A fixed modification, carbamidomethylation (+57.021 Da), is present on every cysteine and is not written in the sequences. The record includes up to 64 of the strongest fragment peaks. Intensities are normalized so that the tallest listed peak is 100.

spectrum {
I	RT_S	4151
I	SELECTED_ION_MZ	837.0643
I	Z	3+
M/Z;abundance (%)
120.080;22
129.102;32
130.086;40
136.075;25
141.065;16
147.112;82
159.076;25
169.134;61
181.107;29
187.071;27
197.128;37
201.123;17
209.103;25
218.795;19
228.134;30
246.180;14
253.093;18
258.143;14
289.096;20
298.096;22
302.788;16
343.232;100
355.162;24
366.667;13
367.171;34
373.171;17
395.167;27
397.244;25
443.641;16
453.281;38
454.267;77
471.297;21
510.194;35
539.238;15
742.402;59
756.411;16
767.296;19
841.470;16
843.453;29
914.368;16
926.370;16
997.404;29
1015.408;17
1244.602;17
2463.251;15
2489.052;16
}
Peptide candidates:
- GEAHDQEFTIHCQISGIDQPVK: near certain, 99%
Formula: C107H165N31O37S
Theoretical neutral mass: 2508.1703 Da
Precursor mass error: +0.3 ppm
Matched intensity: 74%
Backbone bonds with an ion: 11 of 21
Protein match: Ribonuclease 3 (rnc, B4F047)
Protein positions: 181-202
Protein's organism: Proteus mirabilis
Neutral mass: 2508.171 Da
Order not shown by the fragments: G1-E2, A3-H4, Q6-E7, I10-I14, S15-D18
Peak identities: 120.080 [immonium F]; 129.102 [y1-H2O]; 130.086 [y1-NH3]; 147.112 [y1]; 159.076 [a2]; 169.134 [PV-CO internal]; 181.107 [AH-CO internal]; 187.071 [b2]; 197.128 [PV internal]; 201.123 [IS internal]; 209.103 [AH internal]; 246.180 [y2]; 253.093 [HD internal]; 258.143 [ISG internal]; 289.096 [CQ internal]; 298.096 [HC internal]; 343.232 [y3]; 367.171 [a4]; 373.171 [SGID internal]; 395.167 [b4]; 453.281 [y4-H2O]; 454.267 [y4-NH3]; 471.297 [y4]; 510.194 [b5]; 539.238 [IHCQ internal]; 767.296 [b7]; 843.453 [y8]; 914.368 [b8]; 997.404 [b9-H2O]; 1015.408 [b9]

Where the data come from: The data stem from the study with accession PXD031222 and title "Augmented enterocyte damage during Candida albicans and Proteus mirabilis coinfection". Species listed for the study: Candida albicans and Proteus mirabilis HI4320. The study asks why coinfection of enterocytes with Candida albicans and Proteus mirabilis causes more host cell damage than either microbe alone. For proteomics, P. mirabilis was grown in plain cell culture medium (KBM) or in Candida-conditioned KBM (CCM) for 5 h. Bacterial pellets (proteome) and supernatants (secretome) were analysed to compare hemolysin HpmA abundance. Sample conditions: strain: HI4320; medium: KBM cell culture medium; treatment: none (unconditioned medium); time: 5 h. Protein cleavage by trypsin. MS used: Q Exactive HF.